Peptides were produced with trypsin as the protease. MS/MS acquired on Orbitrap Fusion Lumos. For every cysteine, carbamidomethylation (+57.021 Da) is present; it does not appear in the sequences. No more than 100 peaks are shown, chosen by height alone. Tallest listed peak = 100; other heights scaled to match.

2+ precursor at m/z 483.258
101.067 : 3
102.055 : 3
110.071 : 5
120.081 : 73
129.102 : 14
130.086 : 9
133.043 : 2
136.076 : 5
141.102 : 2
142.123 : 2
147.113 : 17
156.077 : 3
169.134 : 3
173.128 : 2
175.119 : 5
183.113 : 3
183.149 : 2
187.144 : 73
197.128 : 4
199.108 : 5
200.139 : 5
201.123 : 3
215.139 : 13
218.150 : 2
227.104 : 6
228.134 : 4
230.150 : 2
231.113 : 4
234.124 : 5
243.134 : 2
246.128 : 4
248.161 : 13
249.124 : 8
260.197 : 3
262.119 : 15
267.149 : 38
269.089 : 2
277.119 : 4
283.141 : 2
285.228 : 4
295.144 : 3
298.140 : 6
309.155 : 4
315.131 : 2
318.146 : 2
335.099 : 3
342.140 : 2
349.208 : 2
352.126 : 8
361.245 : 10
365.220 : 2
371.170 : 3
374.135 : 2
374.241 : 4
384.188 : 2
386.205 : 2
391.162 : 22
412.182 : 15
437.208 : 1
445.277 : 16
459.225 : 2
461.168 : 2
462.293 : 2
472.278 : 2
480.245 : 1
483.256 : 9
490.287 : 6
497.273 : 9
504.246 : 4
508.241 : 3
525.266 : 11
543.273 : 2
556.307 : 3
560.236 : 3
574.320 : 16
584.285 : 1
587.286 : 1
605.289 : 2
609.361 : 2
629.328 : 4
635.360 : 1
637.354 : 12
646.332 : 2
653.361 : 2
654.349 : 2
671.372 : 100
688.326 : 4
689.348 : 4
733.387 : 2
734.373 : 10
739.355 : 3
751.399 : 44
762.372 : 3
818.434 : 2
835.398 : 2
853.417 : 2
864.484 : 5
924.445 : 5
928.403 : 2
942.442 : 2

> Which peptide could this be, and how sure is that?
FFPEANLK (almost certain)

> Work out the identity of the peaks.
y1+ +K: 147.11
y2+ +L: 260.20
y3+ +N: 374.24
y4+ +A: 445.28
y5+ +E: 574.32
y6+ +P: 671.37
y7+ +F: 818.43
b2+ +FF: 295.14
y1-H2O+: 129.10
y1-NH3+: 130.09
y5-H2O+: 556.31
y6-H2O+: 653.36
y6-NH3+: 654.35
a2+: 267.15
p++: 483.26
internal PEA: 298.14
internal EAN: 315.13
internal PEAN: 412.18
internal PEANL: 525.27
imm(E): 102.06
imm(F): 120.08
Probably mixed in: TLNFEITK/2 at m/z 483.27, with b2+ 215.14, y2+ 248.16, y3+ 361.25, y4+ 490.29, b5+ 605.29, y5+ 637.35, y6+ 751.40, y7+ 864.48